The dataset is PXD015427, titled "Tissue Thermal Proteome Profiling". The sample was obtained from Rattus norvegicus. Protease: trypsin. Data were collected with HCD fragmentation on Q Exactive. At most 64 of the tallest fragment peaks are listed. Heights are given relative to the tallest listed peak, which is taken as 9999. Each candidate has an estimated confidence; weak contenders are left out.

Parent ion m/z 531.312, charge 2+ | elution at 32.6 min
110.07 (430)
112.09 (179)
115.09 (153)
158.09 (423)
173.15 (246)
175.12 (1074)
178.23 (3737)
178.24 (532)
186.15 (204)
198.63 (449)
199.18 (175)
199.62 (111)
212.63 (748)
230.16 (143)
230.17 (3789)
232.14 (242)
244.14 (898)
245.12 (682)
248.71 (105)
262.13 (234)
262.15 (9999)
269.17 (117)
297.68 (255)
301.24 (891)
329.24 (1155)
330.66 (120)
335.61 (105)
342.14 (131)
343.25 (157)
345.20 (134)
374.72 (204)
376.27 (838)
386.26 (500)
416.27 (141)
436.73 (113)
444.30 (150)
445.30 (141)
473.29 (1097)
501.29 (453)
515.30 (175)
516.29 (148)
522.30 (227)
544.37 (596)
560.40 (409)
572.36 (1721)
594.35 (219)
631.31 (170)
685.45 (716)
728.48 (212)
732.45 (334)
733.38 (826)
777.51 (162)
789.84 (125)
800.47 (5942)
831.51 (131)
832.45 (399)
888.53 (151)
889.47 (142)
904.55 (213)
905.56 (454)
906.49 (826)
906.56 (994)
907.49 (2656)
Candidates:
1. (tmt)-VGSVLDSR - very high, 99%
Molecular formula: C42[13C]4H81N12[15N]O15
Intensity explained: 63%
Bond coverage: 7 of 7
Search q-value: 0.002
Protein: Dmx-like 2 (Dmxl2, F1M3W5)
Position in protein: 1133-1140
Protein's organism: Rattus norvegicus
Observed mass: 1060.609 Da
Order not fixed by the main ion series: none
Labelled peaks: {"112.09": "immonium R-NH3", "158.09": "y1-NH3", "175.12": "y1", "230.17": "tag ion", "244.14": "y2-H2O", "245.12": "y2-NH3", "262.15": "y2", "301.24": "a1", "329.24": "b1", "386.26": "b2", "445.30": "a3", "473.29": "b3", "522.30": "precursor-H2O(2+)", "544.37": "a4", "572.36": "b4", "685.45": "b5", "733.38": "y7", "800.47": "b6"}